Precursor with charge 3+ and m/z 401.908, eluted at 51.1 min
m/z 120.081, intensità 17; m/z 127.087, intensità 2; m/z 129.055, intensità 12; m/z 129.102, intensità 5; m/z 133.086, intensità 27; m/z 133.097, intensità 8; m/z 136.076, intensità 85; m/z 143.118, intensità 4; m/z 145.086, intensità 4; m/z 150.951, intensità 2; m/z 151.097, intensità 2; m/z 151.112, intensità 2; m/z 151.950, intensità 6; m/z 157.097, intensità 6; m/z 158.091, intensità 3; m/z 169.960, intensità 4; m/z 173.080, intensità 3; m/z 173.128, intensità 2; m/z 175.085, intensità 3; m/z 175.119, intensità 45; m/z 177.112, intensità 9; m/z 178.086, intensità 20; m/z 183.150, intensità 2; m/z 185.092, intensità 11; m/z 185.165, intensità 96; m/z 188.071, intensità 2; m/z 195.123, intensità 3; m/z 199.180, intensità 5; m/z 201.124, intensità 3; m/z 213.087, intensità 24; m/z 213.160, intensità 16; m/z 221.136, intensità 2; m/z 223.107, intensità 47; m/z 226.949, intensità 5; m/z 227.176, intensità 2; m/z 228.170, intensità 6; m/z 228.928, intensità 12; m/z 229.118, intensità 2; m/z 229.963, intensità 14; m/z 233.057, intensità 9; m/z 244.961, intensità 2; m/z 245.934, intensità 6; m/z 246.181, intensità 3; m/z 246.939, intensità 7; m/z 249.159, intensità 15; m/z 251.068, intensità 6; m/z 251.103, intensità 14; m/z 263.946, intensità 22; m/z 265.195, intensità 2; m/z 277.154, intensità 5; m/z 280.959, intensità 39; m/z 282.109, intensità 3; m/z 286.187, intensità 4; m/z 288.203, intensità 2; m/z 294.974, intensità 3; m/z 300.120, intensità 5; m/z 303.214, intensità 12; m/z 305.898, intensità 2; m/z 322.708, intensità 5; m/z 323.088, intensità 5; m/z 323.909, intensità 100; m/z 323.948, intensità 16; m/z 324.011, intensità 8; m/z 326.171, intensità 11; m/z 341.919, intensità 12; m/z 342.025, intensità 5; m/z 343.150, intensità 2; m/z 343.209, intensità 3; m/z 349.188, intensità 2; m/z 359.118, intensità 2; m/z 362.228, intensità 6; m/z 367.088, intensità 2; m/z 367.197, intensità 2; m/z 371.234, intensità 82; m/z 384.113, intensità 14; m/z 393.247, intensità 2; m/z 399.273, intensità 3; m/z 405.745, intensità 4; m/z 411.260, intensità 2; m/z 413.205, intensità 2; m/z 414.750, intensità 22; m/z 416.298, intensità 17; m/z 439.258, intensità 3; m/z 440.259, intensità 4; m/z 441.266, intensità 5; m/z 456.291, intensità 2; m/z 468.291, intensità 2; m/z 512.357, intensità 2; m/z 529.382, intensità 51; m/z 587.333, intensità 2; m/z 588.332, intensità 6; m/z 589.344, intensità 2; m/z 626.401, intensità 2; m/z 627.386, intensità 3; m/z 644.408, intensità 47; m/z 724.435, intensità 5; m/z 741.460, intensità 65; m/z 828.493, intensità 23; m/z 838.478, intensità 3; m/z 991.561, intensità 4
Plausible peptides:
- VIYSPDLLKR - 0.99
Molecular formula: C56H94N14O15
Calculated monoisotopic mass: 1202.7023 Da
Share of listed intensity explained: 61%
Backbone bonds with an ion: 8 of 9
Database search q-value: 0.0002
Observed mass: 1202.702 Da
Residues the ladder does not order: V1-I2
Identified fragments:
- 136.076: Imm-Y
- 157.097: internal SP-CO
- 158.091: y1-NH3
- 175.119: y1
- 185.092: internal SP
- 185.165: a2
- 199.180: internal LL-CO
- 201.124: internal DL-CO
- 213.087: internal PD
- 213.160: b2
- 223.107: internal YS-CO
- 227.176: internal LL
- 229.118: internal DL
- 249.159: internal IY-CO
- 251.103: internal YS
- 265.195: y4++
- 277.154: internal IY
- 282.109: internal SPD-H2O
- 286.187: y2-NH3
- 300.120: internal SPD
- 303.214: y2
- 322.708: y5++
- 326.171: internal PDL
- 362.228: y6-H2O++
- 371.234: y6++
- 399.273: y3-NH3
- 405.745: y7-H2O++
- 413.205: internal SPDL
- 414.750: y7++
- 416.298: y3
- 439.258: internal PDLL
- 512.357: y4-NH3
- 529.382: y4
- 626.401: y5-H2O
- 627.386: y5-NH3
- 644.408: y5
- 724.435: y6-NH3
- 741.460: y6
- 828.493: y7
- 991.561: y8

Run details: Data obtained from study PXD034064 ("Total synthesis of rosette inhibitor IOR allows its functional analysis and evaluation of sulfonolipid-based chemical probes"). The study examines the function and protein binding partners of the bacterial sulfonolipid IOR-1A, an inhibitor of rosette formation in the choanoflagellate Salpingoeca rosetta. Synthetic photoaffinity IOR probes were applied to live cells or lysates of S. rosetta and of the bacteria Algoriphagus machipongonensis and Echinicola pacifica. After UV crosslinking, probe-bound proteins were enriched and identified by chemical proteomics. Enzymatic digestion was performed using trypsin.